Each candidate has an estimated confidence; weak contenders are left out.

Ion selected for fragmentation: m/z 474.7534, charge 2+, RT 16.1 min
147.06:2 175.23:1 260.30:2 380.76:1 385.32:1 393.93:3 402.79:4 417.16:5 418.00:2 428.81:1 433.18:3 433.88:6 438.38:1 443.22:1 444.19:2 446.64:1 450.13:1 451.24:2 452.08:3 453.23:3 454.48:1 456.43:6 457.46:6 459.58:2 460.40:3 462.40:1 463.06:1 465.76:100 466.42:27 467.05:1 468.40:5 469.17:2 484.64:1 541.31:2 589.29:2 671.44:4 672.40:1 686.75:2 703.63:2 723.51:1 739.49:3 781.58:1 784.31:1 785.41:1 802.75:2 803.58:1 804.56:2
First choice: SGTNESILK - very strong, 99%
PTMs: none
Calculated monoisotopic mass: 947.4924 Da
Bonds covered: 3 of 8
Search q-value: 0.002
Observed mass: 947.492 Da
Order not fixed by the main ion series: S1-G2, N4-E5, S6-K9
Matched peaks: 393.93 is y7-H2O 2+, 402.79 is y7 2+, 460.40 is y4, 465.76 is parent-H2O 2+, 671.44 is b7-H2O, 703.63 is y6

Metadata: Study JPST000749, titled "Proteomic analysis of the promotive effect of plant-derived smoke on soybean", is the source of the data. Sample details: organism: Glycine max (soybean). Digestion: trypsin. Which instrument? LTQ Orbitrap. Low-resolution MS/MS; allow 0.5 m/z on fragment masses.